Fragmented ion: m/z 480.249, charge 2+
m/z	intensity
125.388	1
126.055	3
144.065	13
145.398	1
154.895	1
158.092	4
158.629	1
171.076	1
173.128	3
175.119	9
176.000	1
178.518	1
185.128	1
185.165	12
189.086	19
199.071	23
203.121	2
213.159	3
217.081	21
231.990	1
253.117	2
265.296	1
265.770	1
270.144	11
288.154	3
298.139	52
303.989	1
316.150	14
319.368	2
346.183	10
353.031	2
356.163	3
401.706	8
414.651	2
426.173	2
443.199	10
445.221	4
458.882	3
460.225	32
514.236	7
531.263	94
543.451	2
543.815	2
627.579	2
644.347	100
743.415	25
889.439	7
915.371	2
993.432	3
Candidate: DTVLANGNR
Probability: 99%
Could also be: none
Elemental formula: C38H66N14O15; Monoisotopic mass: 958.4832 Da; Share of listed intensity explained: 83%; From protein: Porin domain-containing protein (THSYN_28225, A0A2K8UHC5); Protein positions: 266-274; Observed mass: 958.483 Da
Annotation: 158.092 -> y1-NH3, 175.119 -> y1, 185.128 -> int LA, 185.165 -> int VL-CO, 189.086 -> a2, 199.071 -> b2-H2O, 213.159 -> int VL, 217.081 -> b2, 288.154 -> a3, 298.139 -> b3-H2O, 316.150 -> b3, 346.183 -> y3, 443.199 -> y4-NH3, 460.225 -> y4, 514.236 -> y5-NH3, 531.263 -> y5, 644.347 -> y6, 743.415 -> y7

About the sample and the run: Sample source (organism): Candidatus Thiodictyon syntrophicum str. Cad16. Purple sulfur bacterium str. Cad16T cultures were incubated in dialysis bags in the Lake Cadagno chemocline for three months. Samples were taken during day (light) and night (dark) to compare the proteome by label-free quantitative proteomics. Conditions of this sample: strain: Cad16T; genome: GCA_002813775.1; material: cells from in situ dialysis bag culture; medium: autotrophic Pfennig's medium II; setting: Lake Cadagno chemocline, in situ. Protein cleavage by trypsin. Precursors were fragmented using HCD; instrument: Q Exactive.